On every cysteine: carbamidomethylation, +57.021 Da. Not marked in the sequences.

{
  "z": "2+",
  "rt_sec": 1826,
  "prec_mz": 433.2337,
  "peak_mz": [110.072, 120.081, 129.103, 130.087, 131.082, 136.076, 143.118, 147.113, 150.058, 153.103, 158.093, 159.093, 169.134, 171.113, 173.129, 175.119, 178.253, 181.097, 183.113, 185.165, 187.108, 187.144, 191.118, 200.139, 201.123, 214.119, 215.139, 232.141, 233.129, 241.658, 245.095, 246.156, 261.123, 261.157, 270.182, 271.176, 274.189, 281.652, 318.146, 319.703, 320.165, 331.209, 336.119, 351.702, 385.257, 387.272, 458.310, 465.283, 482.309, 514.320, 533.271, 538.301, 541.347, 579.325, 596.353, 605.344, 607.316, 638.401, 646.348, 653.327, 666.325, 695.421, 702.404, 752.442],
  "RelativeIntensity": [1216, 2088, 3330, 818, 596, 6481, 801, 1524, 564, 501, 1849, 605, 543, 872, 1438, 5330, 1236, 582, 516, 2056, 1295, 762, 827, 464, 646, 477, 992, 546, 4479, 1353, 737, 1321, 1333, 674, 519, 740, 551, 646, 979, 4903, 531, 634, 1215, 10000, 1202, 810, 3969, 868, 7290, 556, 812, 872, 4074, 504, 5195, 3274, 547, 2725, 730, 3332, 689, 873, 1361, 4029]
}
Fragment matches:
136.076,imm(Y)
158.093,y1-NH3
175.119,y1
233.129,a2
261.123,b2
274.189,y2
319.703,y6-CH4SO++
351.702,y6++
387.272,y3
458.310,y4
541.347,y5-CH4SO
605.344,y5
638.401,y6-CH4SO
702.404,y6
ID: YPM(ox)ALVR
Reliability: 0.99
Formula: C39H64N10O10S | Calculated monoisotopic mass: 864.4528 Da | Intensity explained: 45% | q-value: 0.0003 | Observed mass: 864.453 Da
Looks chimeric with: LGVNPPIR [z=2] - b2 171.113, b3 270.182, y3 385.257, y4 482.309, y5 596.353, y6 695.421, y7 752.442

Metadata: This sample is of Moorella thermoacetica ATCC 39073 origin. Conditions of this sample: strain: ATCC 39073. Protein cleavage by trypsin. Instrument = Orbitrap Fusion Lumos; fragmentation = HCD.